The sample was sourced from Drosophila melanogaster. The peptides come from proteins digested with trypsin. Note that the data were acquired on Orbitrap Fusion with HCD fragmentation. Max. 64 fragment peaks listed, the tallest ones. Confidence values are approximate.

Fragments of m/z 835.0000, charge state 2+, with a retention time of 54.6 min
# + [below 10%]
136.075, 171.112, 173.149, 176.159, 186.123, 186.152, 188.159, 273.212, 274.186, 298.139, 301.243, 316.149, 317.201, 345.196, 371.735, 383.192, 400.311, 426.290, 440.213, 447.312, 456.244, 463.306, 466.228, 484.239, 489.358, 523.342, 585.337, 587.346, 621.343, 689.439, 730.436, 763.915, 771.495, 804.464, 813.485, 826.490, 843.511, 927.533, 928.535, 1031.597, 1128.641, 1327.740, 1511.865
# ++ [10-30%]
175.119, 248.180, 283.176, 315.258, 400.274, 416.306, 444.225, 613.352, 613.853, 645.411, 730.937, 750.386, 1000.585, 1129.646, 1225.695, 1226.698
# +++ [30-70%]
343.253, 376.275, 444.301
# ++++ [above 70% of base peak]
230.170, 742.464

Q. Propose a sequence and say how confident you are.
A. [+229.1629]-LTPPSTTPPTAK[+229.1629]
Probability: 99%

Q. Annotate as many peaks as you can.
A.
tag ion	230.170
a1	315.258
b1	343.253
y1	376.275
TPPS internal	383.192
a2	416.306
b2-H2O	426.290
b2	444.301
y2	447.312
PPSTT internal	484.239
b3-H2O	523.342
y10(2+)	613.352
y10(2+) M+1	613.853
y4	645.411
y5	742.464
b6	826.490
y6	843.511
b7	927.533
b7 M+1	928.535
y8	1031.597
y9	1128.641
y9 M+1	1129.646
y10	1225.695
y10 M+1	1226.698

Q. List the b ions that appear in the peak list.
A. b1, b2, b6 and b7.